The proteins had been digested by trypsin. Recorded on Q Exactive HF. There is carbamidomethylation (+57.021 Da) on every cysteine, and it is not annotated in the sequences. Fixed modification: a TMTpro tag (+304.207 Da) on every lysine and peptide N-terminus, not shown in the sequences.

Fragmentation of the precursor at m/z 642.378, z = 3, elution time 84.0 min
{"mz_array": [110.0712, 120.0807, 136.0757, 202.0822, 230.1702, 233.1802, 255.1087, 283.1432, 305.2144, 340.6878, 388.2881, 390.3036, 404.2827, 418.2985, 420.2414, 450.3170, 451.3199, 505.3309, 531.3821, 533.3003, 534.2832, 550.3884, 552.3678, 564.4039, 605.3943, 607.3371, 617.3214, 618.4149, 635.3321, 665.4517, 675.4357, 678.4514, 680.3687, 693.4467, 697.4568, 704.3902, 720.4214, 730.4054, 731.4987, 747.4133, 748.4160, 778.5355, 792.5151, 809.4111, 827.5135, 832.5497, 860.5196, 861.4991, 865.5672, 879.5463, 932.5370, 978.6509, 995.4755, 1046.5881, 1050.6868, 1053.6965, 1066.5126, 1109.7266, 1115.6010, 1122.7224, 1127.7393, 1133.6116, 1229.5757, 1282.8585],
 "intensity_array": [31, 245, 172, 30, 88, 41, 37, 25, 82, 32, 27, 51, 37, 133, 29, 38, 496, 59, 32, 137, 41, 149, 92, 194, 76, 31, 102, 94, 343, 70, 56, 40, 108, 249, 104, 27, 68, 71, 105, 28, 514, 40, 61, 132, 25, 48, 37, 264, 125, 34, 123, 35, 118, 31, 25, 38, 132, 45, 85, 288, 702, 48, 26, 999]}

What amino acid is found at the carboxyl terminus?
Lysine (K).

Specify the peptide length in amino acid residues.
The peptide has 12 residues.

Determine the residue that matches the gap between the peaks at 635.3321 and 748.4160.
The gap equals 113.0839 and corresponds to leucine or isoleucine (L/I), which has a residue mass of 113.0841.

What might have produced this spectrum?
#1 DNTILANSVELK [0.99]

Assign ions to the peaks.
[(305.21, "whole tag"), (420.24, "b1"), (451.32, "y1"), (534.28, "b2"), (564.40, "y2"), (607.34, "a3"), (617.32, "b3-H2O"), (635.33, "b3"), (675.44, "y3-H2O"), (693.45, "y3"), (720.42, "a4"), (730.41, "b4-H2O"), (748.42, "b4"), (792.52, "y4"), (861.50, "b5"), (879.55, "y5"), (932.54, "b6"), (1046.59, "b7"), (1115.60, "b8-H2O"), (1133.61, "b8")]

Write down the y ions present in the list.
y1, y2, y3, y4 and y5.

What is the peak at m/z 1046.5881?
At m/z 1046.5881 the ion is b7, which denotes the first 7 residues (DNTILAN), charge 1+.